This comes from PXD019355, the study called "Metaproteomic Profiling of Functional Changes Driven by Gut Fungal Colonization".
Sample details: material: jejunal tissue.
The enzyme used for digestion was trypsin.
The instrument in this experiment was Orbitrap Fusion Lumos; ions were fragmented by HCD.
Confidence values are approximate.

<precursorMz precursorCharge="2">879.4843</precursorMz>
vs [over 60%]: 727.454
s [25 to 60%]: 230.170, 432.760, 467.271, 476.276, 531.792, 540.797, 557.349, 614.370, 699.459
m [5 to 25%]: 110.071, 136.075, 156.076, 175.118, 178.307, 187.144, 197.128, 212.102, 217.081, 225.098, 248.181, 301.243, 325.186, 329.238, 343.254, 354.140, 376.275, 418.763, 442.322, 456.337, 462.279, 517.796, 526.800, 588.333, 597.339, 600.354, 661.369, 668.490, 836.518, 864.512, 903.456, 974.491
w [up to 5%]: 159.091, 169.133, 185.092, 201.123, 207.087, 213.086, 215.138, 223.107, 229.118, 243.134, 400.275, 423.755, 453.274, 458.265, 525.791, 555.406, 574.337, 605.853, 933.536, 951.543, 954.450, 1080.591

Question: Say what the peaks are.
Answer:
y2: 223.107
b1: 329.238
b2: 442.322
b3: 557.349
b4: 614.370
b5: 727.454
b6: 864.512
b7: 951.543
b7++: 476.276
b8: 1080.591
b8++: 540.797
b9++: 597.339
b10++: 661.369
b7-H2O: 933.536
b7-H2O++: 467.271
b8-H2O++: 531.792
b9-H2O++: 588.333
a1: 301.243
a5: 699.459
a6: 836.518
internal TI-CO: 187.144
internal TI-H2O: 197.128
internal LD-CO: 201.123
internal HS-H2O: 207.087
internal TI: 215.138
internal SE: 217.081
internal HS: 225.098
internal LD: 229.118
internal EL: 243.134
internal HSE: 354.140
immonium H: 110.071
cleaved tag: 230.170

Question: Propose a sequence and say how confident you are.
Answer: [+229.1629]-VLDGLHSELQTIGF
Estimated probability: 99%
Other contenders: nothing close

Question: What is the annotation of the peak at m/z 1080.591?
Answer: The m/z 1080.591 peak is b8, meaning the first 8 residues (VLDGLHSE), charge 1+.

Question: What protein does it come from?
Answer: UDP-glucose 6-dehydrogenase (Ugdh, O70475), residues 444 to 457.

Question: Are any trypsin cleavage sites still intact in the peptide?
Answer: The peptide contains none.

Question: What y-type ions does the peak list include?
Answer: y2.